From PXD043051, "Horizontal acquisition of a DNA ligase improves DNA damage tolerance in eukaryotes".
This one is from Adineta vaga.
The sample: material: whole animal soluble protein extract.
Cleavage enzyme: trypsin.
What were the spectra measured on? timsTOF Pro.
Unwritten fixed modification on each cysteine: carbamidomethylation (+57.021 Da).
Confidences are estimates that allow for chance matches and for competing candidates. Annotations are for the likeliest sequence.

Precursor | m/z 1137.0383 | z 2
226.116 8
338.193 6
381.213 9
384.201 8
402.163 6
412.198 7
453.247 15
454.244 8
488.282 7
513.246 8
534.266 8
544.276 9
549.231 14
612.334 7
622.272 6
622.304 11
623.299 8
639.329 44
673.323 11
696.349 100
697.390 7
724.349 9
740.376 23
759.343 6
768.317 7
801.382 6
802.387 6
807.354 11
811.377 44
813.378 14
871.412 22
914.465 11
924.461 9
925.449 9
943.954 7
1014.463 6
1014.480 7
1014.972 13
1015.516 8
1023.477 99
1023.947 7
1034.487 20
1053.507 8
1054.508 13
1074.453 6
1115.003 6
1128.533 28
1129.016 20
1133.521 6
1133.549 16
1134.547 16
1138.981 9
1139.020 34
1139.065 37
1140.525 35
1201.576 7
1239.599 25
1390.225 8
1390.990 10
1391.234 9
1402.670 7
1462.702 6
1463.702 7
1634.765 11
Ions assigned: 696.349 y5, 1023.477 y16^2, 811.377 y6, 639.329 b5, 1140.525 y9, 1128.533 parent-NH3^2, 1239.599 y10, 740.376 b6, 871.412 b7, 1034.487 b8, 1134.547 b9+i, 1133.549 b9, 453.247 b4, 1014.972 y16-NH3^2, 622.304 b5-NH3, 807.354 internal-PQWTMY, 1634.765 y13, 924.461 y7, 513.246 internal-PQWT, 1053.507 y8, 412.198 internal-PQW, 1463.702 b12+i, 1402.670 y11, 1462.702 b12, 1014.463 y16-H2O^2
Peptide candidates:
1. LNPQWTMYVSEIDPFNYR (very high, 99%)
Modified residues: none
Monoisotopic mass: 2272.0623 Da
Precursor mass error: -0.1 ppm
Explained intensity: 60%
Measured neutral mass: 2272.062 Da